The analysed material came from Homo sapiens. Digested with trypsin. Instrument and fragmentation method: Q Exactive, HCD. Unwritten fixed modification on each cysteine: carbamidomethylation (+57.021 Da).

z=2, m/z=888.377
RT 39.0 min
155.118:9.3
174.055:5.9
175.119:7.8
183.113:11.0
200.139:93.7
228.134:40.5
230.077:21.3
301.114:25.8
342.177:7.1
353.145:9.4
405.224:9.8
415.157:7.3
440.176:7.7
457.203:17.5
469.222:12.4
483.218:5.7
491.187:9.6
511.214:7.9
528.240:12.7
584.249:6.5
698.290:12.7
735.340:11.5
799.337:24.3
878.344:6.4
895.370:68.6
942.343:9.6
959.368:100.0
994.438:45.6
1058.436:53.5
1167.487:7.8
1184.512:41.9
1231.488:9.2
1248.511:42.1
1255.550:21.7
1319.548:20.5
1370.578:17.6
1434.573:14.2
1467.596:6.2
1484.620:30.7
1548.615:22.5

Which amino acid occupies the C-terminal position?
It is arginine (R).

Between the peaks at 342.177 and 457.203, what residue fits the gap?
Observed 115.026, residue mass 115.027, matched to aspartate (D).

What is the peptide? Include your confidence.
NINDAW[Trp->Kynurenin]VCTNDM[Oxidation]FR
Confidence in the match: highly likely, 90%

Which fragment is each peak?
y1 175.119 | y3 469.222 | y4 584.249 | y5 698.290 | y6 799.337 | y7 959.368 | y8 1058.436 | y9 1248.511 | y10 1319.548 | y11 1434.573 | y12 1548.615 | b2 228.134 | b3 342.177 | b4 457.203 | b5 528.240 | y3-CH4SO 405.224 | y6-CH4SO 735.340 | y7-CH4SO 895.370 | y7-NH3 942.343 | y8-CH4SO 994.438 | y9-CH4SO 1184.512 | y9-NH3 1231.488 | y10-CH4SO 1255.550 | y11-CH4SO 1370.578 | y12-CH4SO 1484.620 | b4-NH3 440.176 | b5-NH3 511.214 | a2 200.139 | internal-ND 230.077 | internal-NDA 301.114 | internal-NDAW[Trp->Kynurenin] 491.187